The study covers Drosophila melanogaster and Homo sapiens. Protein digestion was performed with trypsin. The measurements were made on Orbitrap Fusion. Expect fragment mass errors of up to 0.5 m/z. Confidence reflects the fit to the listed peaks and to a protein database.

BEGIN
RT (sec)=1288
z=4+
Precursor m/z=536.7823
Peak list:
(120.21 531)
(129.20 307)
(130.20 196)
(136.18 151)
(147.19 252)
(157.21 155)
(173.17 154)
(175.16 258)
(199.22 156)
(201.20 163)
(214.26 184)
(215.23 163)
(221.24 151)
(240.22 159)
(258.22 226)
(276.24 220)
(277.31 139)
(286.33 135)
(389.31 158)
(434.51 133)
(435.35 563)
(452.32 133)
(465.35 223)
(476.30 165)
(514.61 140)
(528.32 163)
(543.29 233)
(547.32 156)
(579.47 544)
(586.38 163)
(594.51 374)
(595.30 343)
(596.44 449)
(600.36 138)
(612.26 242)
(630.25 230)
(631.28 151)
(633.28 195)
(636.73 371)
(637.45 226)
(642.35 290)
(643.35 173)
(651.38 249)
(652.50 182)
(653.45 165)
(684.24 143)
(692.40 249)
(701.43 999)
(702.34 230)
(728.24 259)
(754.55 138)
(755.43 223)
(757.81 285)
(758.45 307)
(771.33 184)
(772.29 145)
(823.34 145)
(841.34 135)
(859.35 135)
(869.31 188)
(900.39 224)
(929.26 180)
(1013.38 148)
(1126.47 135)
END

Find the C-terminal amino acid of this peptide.
Lysine (K).

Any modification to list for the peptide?
No modification to report.

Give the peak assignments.
147.19 is y1, 276.24 is y2, 389.31 is y3, 579.47 is y9^2, 701.43 is y11^2, 258.22 is b2, 630.25 is b6, 129.20 is y1-H2O, 240.22 is b2-H2O, 612.26 is b6-H2O, 636.73 is b11^2 or y10^2, 757.81 is b13^2 or y12^2

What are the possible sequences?
EKAETALEDQRLEEIIEK
Match confidence: firm, 99%